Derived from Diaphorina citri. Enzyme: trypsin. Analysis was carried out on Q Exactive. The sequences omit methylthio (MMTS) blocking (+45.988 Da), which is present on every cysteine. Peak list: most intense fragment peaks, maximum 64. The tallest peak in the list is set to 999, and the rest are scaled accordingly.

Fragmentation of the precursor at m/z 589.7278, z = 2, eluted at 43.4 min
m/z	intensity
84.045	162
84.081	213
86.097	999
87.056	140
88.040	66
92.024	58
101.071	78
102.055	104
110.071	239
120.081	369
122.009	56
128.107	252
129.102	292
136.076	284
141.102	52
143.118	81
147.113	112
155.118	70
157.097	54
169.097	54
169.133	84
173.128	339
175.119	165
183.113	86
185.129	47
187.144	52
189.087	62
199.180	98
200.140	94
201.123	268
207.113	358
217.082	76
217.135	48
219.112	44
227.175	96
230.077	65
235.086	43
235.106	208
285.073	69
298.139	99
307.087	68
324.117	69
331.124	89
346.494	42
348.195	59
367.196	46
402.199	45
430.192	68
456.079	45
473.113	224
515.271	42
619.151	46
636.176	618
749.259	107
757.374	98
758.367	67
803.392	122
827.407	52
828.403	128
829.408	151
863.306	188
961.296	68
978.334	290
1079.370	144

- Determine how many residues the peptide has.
  9 amino acid residues.

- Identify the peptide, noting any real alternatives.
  {"VTDNIYCCR": 0.99}

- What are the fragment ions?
  86.097: L/I immonium; 636.176: y4; 173.128: a2; 978.334: y7; 136.076: Y immonium; 201.123: b2; 473.113: y3; 863.306: y6; 175.119: y1; 1079.370: y8; 87.056: N immonium; 749.259: y5; 298.139: b3-H2O; 331.124: TDN internal; 183.113: b2-H2O; 217.082: TD internal; 324.117: y2; 307.087: y2-NH3; 430.192: b4; 961.296: y7-NH3; 88.040: D immonium; 230.077: DN internal; 189.087: TD-CO internal; 619.151: y4-NH3; 402.199: a4

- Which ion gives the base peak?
  m/z 86.097 is due to L/I immonium, that is, the immonium ion of leucine or isoleucine.

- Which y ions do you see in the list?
  y1, y2, y3, y4, y5, y6, y7 and y8.

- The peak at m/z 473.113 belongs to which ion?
  Ion: y3. m/z: 473.113. Corresponds to the last 3 residues (CCR), charge 1+.

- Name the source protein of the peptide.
  Proteasome subunit beta (LOC103507227, A0A1S3CXK7), residues 65 to 73.